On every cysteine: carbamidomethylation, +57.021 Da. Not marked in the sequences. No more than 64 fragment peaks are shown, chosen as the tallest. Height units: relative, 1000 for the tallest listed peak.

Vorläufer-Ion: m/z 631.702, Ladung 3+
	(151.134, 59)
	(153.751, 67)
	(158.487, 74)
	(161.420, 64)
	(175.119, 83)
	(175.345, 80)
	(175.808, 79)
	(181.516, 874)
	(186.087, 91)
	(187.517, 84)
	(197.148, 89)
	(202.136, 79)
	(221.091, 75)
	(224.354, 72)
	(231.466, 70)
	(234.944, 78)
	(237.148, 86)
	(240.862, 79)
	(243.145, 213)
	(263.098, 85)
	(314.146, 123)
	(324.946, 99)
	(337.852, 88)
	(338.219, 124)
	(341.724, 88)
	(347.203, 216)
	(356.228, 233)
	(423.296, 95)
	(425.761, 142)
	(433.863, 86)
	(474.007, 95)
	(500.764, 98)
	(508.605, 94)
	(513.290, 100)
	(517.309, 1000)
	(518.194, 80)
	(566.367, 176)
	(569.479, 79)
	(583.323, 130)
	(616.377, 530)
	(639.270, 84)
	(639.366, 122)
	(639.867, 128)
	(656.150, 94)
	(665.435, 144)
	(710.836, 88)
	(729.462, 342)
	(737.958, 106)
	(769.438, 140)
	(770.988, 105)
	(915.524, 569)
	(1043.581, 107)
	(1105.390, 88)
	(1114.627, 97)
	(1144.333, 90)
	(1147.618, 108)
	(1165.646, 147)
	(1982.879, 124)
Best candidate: NKLPLVNAQGELVGLATR
Assignment confidence: 0.99
Next best: none in contention
Modifications: none | Elemental formula: C83H145N25O25 | Protein: Inosine-5'-monophosphate dehydrogenase (CHLRE_14g614300v5, A8JAP7) | Species: Chlamydomonas reinhardtii | Neutral mass: 1892.084 Da | Stretches of unproven order: N1-K2, P4-L5, G10-E11, G14-L15, A16-T17
Fragment assignments: y1 (175.119), y3 (347.203), y5 (517.309), y6 (616.377), y7 (729.462), y9 (915.524), y10 (1043.581), y11 (1114.627), y15^2 (769.438), b2 (243.145), b3 (356.228), b5 (566.367), b6 (665.435), b8^2 (425.761), b12^2 (639.366), y10-18^2 (513.290), b3-18 (338.219), b11-17 (1147.618), int(NA) (186.087), int(NAQ) (314.146), int(LPLV) (423.296), b12^2 M+1 (639.867)

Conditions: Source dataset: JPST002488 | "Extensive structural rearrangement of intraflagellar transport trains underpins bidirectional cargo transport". Organism of origin: Chlamydomonas reinhardtii. Sample conditions: strain: CC-4422 (dhc1b-3, mt+); genotype: dhc1b-3 temperature-sensitive dynein-2 heavy chain mutant; material: cilia; treatment: 34 °C for 10 hours, in situ DSSO cross-linking; medium: Tris-acetate-phosphate (TAP); extract: DSSO cross-linked peptides, size exclusion chromatography fraction; fraction: SEC C4. The digestion used trypsin. MS used: Orbitrap Eclipse.